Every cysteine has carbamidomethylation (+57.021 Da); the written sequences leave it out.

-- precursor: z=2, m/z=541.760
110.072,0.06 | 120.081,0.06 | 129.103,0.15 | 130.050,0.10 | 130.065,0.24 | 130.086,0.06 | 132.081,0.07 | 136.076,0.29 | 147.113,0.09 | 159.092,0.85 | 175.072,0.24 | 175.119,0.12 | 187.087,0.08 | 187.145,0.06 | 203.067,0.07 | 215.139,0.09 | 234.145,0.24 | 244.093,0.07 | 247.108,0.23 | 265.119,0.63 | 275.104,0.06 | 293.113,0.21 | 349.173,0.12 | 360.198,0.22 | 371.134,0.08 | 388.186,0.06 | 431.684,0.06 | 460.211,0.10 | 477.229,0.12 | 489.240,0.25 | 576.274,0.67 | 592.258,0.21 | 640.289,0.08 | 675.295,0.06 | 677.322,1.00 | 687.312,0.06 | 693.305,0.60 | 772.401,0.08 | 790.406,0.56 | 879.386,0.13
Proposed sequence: EYLTSEANR (confident)
PTMs: none | Chemical formula: C45H71N13O18 | Calculated monoisotopic mass: 1081.5040 Da | Explained intensity: 51% | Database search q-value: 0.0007 | Protein's organism: Saccharomyces cerevisiae | Precursor neutral mass: 1081.505 Da | Cleavage: one end was not made by the enzyme
Peak assignments: 136.08: imm. Y; 175.12: y1; 187.15: internal-LT-CO; 215.14: internal-LT; 265.12: a2; 275.10: b2-H2O; 293.11: b2; 360.20: y3; 388.19: b3-H2O; 489.24: y4; 576.27: y5; 677.32: y6; 772.40: y7-H2O; 790.41: y7

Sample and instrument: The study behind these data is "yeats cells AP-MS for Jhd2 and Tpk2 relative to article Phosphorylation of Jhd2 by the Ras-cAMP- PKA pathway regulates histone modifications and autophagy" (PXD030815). Sample species: Saccharomyces cerevisiae. Experimental condition: material: affinity-purified protein complexes from cell lysate; medium: YPD rich medium; time: grown to OD600 1.0; extract: anti-FLAG or IgG bead affinity purification, on-bead trypsin digest. Protease for the digest: trypsin. The peptide ions were fragmented by HCD; the mass spectrometer was Q Exactive HF.